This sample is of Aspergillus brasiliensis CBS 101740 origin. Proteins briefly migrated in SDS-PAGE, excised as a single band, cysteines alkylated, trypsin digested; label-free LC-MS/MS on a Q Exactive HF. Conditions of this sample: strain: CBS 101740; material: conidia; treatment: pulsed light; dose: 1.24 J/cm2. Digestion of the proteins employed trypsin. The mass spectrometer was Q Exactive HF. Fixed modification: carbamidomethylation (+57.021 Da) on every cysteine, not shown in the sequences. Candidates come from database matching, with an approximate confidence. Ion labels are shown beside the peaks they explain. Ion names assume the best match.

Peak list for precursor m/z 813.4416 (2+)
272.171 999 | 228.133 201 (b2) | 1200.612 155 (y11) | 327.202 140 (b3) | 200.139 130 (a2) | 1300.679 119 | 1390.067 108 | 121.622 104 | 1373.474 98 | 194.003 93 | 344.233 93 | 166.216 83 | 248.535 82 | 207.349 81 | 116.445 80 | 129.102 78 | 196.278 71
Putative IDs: {"NIVVQAYSPLAHGTR": "uncertain, 60%"}
Measured neutral mass: 1624.869 Da